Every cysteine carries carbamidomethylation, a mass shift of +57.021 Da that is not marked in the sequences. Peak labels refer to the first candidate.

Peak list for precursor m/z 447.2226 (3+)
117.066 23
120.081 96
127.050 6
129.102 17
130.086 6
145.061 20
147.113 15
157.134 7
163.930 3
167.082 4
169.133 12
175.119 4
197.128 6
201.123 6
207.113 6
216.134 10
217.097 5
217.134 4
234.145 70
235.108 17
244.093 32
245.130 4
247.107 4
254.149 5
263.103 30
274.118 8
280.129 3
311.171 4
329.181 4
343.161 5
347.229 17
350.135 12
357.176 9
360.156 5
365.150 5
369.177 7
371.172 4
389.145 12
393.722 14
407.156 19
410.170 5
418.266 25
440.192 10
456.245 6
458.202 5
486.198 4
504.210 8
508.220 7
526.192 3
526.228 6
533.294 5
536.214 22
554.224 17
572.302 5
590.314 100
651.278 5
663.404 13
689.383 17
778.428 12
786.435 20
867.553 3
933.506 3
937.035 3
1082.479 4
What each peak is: a2 117.066, F immonium 120.081, b2-H2O 127.050, y1-H2O 129.102, y1-NH3 130.086, b2 145.061, y1 147.113, PV-CO internal 169.133, PV internal 197.128, y4-NH3^2+ 201.123, SF-CO internal 207.113, y2-H2O 216.134, SF-H2O internal 217.097, FP-CO internal 217.134, y2 234.145, SF internal 235.108, GDA internal 244.093, FP internal 245.130, PVG internal 254.149, FD internal 263.103, b3-H2O 274.118, VGDA internal 343.161, y3 347.229, SFD internal 350.135, GDAI internal 357.176, DFP internal 360.156, PVGD internal 369.177, b4-H2O 389.145, y8^2+ 393.722, b4 407.156, FDF internal 410.170, y4 418.266, a5 526.228, y5 533.294, b5-H2O 536.214, b5 554.224, y6-H2O 572.302, y6 590.314, b6 651.278, y7 689.383, y8 786.435, y9 933.506
Ranked matches:
1. GSFDFPVGDAISK [very high]
Modifications: none
Theoretical neutral mass: 1338.6456 Da
Precursor error: +0.3 ppm
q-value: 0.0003

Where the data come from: Digestion protease: trypsin. The measurements were made on Q Exactive.